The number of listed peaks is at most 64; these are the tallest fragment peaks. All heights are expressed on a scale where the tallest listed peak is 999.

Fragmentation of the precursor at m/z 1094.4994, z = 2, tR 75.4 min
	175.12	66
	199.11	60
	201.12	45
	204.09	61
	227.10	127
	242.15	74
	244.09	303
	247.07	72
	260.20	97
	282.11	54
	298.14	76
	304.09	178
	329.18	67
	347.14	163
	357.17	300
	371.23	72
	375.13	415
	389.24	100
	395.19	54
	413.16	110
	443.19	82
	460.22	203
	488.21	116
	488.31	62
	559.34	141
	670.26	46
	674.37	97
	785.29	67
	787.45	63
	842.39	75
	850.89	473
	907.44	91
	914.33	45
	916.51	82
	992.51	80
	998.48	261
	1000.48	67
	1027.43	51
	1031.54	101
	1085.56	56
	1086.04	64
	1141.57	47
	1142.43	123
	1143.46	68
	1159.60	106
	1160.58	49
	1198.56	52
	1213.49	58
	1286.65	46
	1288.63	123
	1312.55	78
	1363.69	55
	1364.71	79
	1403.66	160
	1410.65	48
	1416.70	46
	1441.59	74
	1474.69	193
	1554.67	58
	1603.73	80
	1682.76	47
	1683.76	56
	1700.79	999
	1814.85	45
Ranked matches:
- MDGALPEADEQDELDAVELK (confident, 99%)
Elemental formula: C91H146N22O38S
Theoretical neutral mass: 2186.9889 Da
Error: -2.1 ppm
Explained intensity: 70%
Bonds covered: 15 of 19
Observed mass: 2186.984 Da
Peak identities:
	175.12	66 = unknown
	199.11	60 = internal PE-CO
	201.12	45 = unknown
	204.09	61 = unknown
	227.10	127 = internal PE
	242.15	74 = internal GAL
	244.09	303 = internal QD
	247.07	72 = b2+
	260.20	97 = y2+
	282.11	54 = unknown
	298.14	76 = internal PEA
	304.09	178 = b3+
	329.18	67 = unknown
	347.14	163 = a4+
	357.17	300 = internal DGAL
	371.23	72 = y3-H2O+
	375.13	415 = b4+
	389.24	100 = y3+
	395.19	54 = unknown
	413.16	110 = internal PEAD
	443.19	82 = unknown
	460.22	203 = a5+
	488.21	116 = b5+
	488.31	62 = y4+
	559.34	141 = y5+
	670.26	46 = unknown
	674.37	97 = y6+
	785.29	67 = unknown
	787.45	63 = y7+
	842.39	75 = y15-NH3++
	850.89	473 = y15++
	907.44	91 = y16++
	914.33	45 = unknown
	916.51	82 = unknown
	992.51	80 = unknown
	998.48	261 = unknown
	1000.48	67 = unknown
	1027.43	51 = unknown
	1031.54	101 = y9+
	1085.56	56 = unknown
	1086.04	64 = unknown
	1141.57	47 = y10-H2O+
	1142.43	123 = unknown
	1143.46	68 = unknown
	1159.60	106 = unknown
	1160.58	49 = unknown
	1198.56	52 = unknown
	1213.49	58 = unknown
	1286.65	46 = unknown
	1288.63	123 = y11+
	1312.55	78 = unknown
	1363.69	55 = unknown
	1364.71	79 = unknown
	1403.66	160 = y12+
	1410.65	48 = unknown
	1416.70	46 = unknown
	1441.59	74 = unknown
	1474.69	193 = y13+
	1554.67	58 = unknown
	1603.73	80 = y14+
	1682.76	47 = y15-H2O+
	1683.76	56 = y15-NH3+
	1700.79	999 = y15+
	1814.85	45 = unknown

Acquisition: The sample is from Nasonia vitripennis. For digestion, trypsin was used. Spectrometer: Q Exactive HF.